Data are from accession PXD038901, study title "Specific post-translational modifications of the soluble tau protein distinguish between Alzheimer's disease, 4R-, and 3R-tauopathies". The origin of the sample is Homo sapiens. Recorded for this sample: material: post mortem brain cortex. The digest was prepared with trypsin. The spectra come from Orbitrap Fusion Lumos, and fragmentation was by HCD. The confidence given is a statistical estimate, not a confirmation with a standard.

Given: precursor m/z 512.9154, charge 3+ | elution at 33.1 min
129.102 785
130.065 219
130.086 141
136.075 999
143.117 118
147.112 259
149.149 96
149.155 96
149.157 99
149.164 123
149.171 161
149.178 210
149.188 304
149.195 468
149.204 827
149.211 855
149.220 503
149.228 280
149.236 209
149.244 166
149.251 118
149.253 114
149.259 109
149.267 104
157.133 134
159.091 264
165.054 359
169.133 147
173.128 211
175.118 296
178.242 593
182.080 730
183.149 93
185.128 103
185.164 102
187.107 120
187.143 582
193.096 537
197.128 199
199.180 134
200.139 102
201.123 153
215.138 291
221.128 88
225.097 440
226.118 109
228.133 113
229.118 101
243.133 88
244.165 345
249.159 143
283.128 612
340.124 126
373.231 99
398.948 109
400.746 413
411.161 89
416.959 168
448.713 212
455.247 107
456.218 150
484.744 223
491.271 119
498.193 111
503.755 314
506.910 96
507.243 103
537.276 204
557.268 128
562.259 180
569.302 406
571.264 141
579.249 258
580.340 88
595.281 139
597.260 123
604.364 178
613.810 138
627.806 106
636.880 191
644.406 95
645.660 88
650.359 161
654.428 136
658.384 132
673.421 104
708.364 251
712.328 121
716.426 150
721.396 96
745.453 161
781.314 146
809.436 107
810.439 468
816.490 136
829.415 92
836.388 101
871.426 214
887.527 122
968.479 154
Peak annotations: Imm-Y (136.075), Imm-W (159.091), y1 (182.080), b2 (225.097), y2 (283.128), b3 (340.124), b4 (411.161), b5 (498.193), parent-H2O³⁺ (506.910), parent-NH3³⁺ (507.243), b10-H2O²⁺ (562.259), b10²⁺ (571.264), b6-H2O (579.249), b6 (597.260), b11²⁺ (627.806), b8-H2O (836.388)
Likeliest peptide: SHDASVKEWTITY
Confidence: 99%
Formula: C69H101N17O23
Bond coverage: 8 of 12
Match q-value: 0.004
Organism: Homo sapiens
Precursor neutral mass: 1535.724 Da
Specificity: one end was not made by the enzyme